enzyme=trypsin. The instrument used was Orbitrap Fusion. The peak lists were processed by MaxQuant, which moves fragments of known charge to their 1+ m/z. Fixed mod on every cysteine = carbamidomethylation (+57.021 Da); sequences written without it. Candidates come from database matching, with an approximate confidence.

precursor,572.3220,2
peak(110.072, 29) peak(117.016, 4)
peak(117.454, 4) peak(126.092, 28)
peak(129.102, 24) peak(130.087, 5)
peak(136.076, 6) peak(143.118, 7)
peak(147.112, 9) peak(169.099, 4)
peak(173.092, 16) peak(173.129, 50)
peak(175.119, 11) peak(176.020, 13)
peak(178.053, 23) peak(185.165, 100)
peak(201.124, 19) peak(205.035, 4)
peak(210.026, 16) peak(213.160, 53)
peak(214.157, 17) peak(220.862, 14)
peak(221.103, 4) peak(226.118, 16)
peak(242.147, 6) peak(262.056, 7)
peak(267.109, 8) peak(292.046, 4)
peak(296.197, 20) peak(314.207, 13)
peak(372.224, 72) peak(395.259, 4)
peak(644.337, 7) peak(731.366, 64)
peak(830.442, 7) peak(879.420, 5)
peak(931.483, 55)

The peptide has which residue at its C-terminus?
Lysine, symbol K.

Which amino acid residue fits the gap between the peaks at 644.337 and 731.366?
They sit 87.029 apart, and that matches serine (S) (residue mass 87.032).

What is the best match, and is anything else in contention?
LVTVSGSQPQK
Match confidence: 99%

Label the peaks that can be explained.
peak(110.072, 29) [?] peak(117.016, 4) [?]
peak(117.454, 4) [?] peak(126.092, 28) [?]
peak(129.102, 24) [y1-H2O] peak(130.087, 5) [y1-NH3]
peak(136.076, 6) [?] peak(143.118, 7) [?]
peak(147.112, 9) [y1] peak(169.099, 4) [?]
peak(173.092, 16) [?] peak(173.129, 50) [internal VT-CO]
peak(175.119, 11) [?] peak(176.020, 13) [?]
peak(178.053, 23) [?] peak(185.165, 100) [a2]
peak(201.124, 19) [internal VT] peak(205.035, 4) [?]
peak(210.026, 16) [?] peak(213.160, 53) [b2]
peak(214.157, 17) [?] peak(220.862, 14) [?]
peak(221.103, 4) [?] peak(226.118, 16) [internal QP]
peak(242.147, 6) [?] peak(262.056, 7) [?]
peak(267.109, 8) [?] peak(292.046, 4) [?]
peak(296.197, 20) [b3-H2O] peak(314.207, 13) [b3]
peak(372.224, 72) [y3] peak(395.259, 4) [b4-H2O]
peak(644.337, 7) [y6] peak(731.366, 64) [y7]
peak(830.442, 7) [y8] peak(879.420, 5) [?]
peak(931.483, 55) [y9]